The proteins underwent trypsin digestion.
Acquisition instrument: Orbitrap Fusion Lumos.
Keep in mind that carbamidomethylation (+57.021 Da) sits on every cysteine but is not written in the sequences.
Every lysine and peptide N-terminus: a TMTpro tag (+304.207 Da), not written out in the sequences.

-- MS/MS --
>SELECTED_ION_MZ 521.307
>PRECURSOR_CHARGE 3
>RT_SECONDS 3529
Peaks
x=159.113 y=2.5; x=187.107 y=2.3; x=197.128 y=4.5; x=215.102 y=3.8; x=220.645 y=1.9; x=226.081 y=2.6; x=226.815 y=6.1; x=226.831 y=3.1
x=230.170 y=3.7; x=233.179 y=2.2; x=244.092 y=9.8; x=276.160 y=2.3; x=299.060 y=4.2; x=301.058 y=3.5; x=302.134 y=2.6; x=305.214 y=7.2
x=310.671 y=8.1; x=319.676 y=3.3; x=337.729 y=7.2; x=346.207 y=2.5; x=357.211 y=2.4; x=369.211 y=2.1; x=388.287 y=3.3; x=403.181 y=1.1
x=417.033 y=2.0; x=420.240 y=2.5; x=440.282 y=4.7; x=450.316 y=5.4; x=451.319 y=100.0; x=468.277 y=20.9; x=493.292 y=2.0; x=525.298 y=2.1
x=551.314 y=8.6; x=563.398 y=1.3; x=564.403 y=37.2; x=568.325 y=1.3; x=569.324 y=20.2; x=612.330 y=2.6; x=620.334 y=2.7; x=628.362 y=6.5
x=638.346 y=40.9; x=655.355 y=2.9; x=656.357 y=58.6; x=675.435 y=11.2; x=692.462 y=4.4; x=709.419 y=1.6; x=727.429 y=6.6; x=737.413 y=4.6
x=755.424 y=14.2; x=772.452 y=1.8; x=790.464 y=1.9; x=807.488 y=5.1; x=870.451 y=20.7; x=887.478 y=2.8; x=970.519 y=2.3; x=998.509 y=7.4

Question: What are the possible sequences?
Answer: YTSVDQLK - 0.99

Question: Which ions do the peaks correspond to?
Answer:
159.113 int SV-CO
187.107 int SV
215.102 int VD
244.092 int DQ
302.134 int SVD
305.214 cleaved tag
403.181 int TSVD
440.282 a1
451.319 y1
468.277 b1
551.314 b2-H2O
564.403 y2
569.324 b2
628.362 a3
638.346 b3-H2O
656.357 b3
675.435 y3-NH3
692.462 y3
727.429 a4
737.413 b4-H2O
755.424 b4
790.464 y4-NH3
807.488 y4
870.451 b5
970.519 a6
998.509 b6

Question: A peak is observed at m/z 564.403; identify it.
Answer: The peak at m/z 564.403 is y2: the last 2 residues (LK), charge 1+.

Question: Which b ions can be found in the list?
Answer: b1, b2, b3, b4, b5 and b6.

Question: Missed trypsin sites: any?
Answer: The peptide contains none.

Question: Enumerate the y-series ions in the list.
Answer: y1, y2, y3 and y4.